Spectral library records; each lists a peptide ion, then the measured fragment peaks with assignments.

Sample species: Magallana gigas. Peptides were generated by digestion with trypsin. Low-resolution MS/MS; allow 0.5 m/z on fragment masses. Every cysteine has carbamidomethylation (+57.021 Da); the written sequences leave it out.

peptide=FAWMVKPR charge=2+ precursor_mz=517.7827
mz: 232.2 | rel: 137,
mz: 242.2 | rel: 248,
mz: 272.3 | rel: 121 | ann: y2,
mz: 301.3 | rel: 129,
mz: 306.3 | rel: 259,
mz: 345.4 | rel: 186,
mz: 400.4 | rel: 258 | ann: y3,
mz: 405.3 | rel: 179 | ann: b3,
mz: 409.0 | rel: 847 | ann: y6(2+),
mz: 423.3 | rel: 142,
mz: 429.2 | rel: 152,
mz: 430.5 | rel: 213,
mz: 444.2 | rel: 200,
mz: 455.6 | rel: 185,
mz: 456.4 | rel: 336,
mz: 461.1 | rel: 225,
mz: 482.4 | rel: 121,
mz: 483.2 | rel: 138,
mz: 492.5 | rel: 208,
mz: 496.5 | rel: 235,
mz: 498.7 | rel: 679,
mz: 499.4 | rel: 999 | ann: y4,
mz: 500.3 | rel: 831,
mz: 501.3 | rel: 268,
mz: 502.4 | rel: 153,
mz: 505.5 | rel: 168,
mz: 508.1 | rel: 979,
mz: 508.8 | rel: 671 | ann: prec-H2O(2+),
mz: 509.4 | rel: 371,
mz: 536.2 | rel: 150 | ann: b4,
mz: 542.5 | rel: 192,
mz: 548.5 | rel: 397,
mz: 549.3 | rel: 142,
mz: 560.1 | rel: 247,
mz: 568.6 | rel: 142,
mz: 569.3 | rel: 134,
mz: 585.2 | rel: 120,
mz: 586.4 | rel: 225,
mz: 587.4 | rel: 123,
mz: 588.6 | rel: 120,
mz: 593.4 | rel: 187,
mz: 594.4 | rel: 125,
mz: 616.6 | rel: 138,
mz: 617.9 | rel: 340,
mz: 619.2 | rel: 365,
mz: 627.0 | rel: 358,
mz: 630.4 | rel: 350 | ann: y5,
mz: 631.3 | rel: 166 | ann: y5+i,
mz: 657.5 | rel: 128,
mz: 658.4 | rel: 154,
mz: 669.1 | rel: 286,
mz: 670.3 | rel: 165,
mz: 683.5 | rel: 134,
mz: 690.6 | rel: 141,
mz: 714.5 | rel: 160,
mz: 715.4 | rel: 137,
mz: 719.6 | rel: 155,
mz: 721.5 | rel: 158,
mz: 732.4 | rel: 283,
mz: 733.4 | rel: 189,
mz: 757.5 | rel: 143,
mz: 792.5 | rel: 790,
mz: 793.5 | rel: 318,
mz: 816.6 | rel: 160 | ann: y6
Confidence: 0.99